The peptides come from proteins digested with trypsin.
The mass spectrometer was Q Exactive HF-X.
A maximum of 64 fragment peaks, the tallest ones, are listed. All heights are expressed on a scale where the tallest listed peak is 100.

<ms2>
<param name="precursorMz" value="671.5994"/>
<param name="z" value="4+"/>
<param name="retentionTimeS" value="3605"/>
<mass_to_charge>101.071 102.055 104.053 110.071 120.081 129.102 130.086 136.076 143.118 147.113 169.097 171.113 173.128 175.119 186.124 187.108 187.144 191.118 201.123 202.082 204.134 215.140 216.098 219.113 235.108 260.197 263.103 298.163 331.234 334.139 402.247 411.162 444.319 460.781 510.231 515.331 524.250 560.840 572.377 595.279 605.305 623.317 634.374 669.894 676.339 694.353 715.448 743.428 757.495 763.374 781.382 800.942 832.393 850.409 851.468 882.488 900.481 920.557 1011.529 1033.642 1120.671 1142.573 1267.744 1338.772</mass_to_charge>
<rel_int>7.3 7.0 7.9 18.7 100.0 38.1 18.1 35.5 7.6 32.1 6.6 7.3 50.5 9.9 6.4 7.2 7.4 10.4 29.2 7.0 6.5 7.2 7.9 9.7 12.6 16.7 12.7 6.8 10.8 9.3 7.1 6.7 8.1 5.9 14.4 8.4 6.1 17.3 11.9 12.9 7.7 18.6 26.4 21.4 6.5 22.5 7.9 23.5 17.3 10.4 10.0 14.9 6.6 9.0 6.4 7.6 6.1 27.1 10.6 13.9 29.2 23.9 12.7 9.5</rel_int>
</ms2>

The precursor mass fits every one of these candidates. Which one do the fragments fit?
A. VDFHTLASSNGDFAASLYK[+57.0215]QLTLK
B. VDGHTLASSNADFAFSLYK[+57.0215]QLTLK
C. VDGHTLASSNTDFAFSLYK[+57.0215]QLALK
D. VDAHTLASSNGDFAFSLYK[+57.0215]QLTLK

C (VDGHTLASSNTDFAFSLYK[+57.0215]QLALK).

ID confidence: good
Fragment assignments:
Q immonium: 101.071
H immonium: 110.071
F immonium: 120.081
y1-H2O: 129.102
y1-NH3: 130.086
Y immonium: 136.076
y1: 147.113
internal-SL-CO: 173.128
a2: 187.108
internal-TL-CO: 187.144
internal-FA-CO: 191.118
internal-SL: 201.123
internal-SN: 202.082
internal-TL: 215.140
internal-NT: 216.098
internal-FA: 219.113
internal-FS: 235.108
y2: 260.197
internal-DF: 263.103
y3: 331.234
internal-DFA: 334.139
internal-DGHT: 411.162
y4: 444.319
y7²⁺: 460.781
b5: 510.231
y9²⁺: 560.840
y5: 572.377
b6-H2O: 605.305
b6: 623.317
y10²⁺: 634.374
y11²⁺: 669.894
b7-H2O: 676.339
b7: 694.353
y12²⁺: 743.428
y6: 757.495
b8-H2O: 763.374
b8: 781.382
y13²⁺: 800.942
b9-H2O: 850.409
y14²⁺: 851.468
y7: 920.557
y8: 1033.642
y9: 1120.671
y10: 1267.744
y11: 1338.772